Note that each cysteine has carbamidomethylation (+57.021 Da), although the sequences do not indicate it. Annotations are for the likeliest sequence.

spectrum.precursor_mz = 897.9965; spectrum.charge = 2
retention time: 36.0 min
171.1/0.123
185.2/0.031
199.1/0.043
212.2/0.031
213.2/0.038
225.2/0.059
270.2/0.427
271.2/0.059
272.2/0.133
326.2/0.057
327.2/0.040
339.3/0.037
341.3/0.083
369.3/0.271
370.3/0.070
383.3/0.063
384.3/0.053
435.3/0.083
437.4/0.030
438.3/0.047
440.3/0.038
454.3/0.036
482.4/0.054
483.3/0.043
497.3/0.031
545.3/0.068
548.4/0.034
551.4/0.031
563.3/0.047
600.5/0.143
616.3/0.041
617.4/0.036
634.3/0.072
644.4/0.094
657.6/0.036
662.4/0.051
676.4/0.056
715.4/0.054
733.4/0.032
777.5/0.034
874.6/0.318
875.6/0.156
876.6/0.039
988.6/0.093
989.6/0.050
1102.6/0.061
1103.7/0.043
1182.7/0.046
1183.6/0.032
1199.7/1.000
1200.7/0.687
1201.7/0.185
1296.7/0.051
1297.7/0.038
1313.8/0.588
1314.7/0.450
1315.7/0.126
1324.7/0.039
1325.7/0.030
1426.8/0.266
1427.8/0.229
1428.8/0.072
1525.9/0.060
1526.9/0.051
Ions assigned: {"y2 +PR": 272.2, "y3 +Y": 435.3, "y4 +L": 548.4, "y7 +TGA": 777.5, "y8 +P": 874.6, "y9 +N": 988.6, "y11 +PN": 1199.7, "y11^2": 600.5, "y12 +N": 1313.8, "y12^2": 657.6, "y13 +I": 1426.8, "y14 +V": 1525.9, "b2 +GI": 171.1, "b3 +V": 270.2, "b4 +V": 369.3, "b5 +I": 482.4, "y11-NH3": 1182.7, "y12-NH3": 1296.7, "a4": 341.3, "a5": 454.3, "b4 13C": 370.3, "y8 13C": 875.6, "y9 13C": 989.6, "y11-NH3 13C": 1183.6, "y11 13C": 1200.7, "y12-NH3 13C": 1297.7, "y12 13C": 1314.7, "y13 13C": 1427.8, "y14 13C": 1526.9}
Peptide call: GIVVINPNNPTGALYPR, high, 99%
PTMs: none
Elemental formula: C81H131N23O23
Share of listed intensity explained: 75%
Bonds covered: 11 of 16

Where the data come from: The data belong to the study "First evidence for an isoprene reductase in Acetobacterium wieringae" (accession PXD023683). Sample conditions: organism: enrichment culture (Acetobacterium wieringae and Comamonas sp.); material: cells; medium: H2/bicarbonate minimal medium; treatment: isoprene; time: 10 days. Digested with trypsin. For these measurements the instrument was Orbitrap Fusion Lumos and fragmentation was done by HCD. MS2 resolution: low (0.5 m/z tolerance).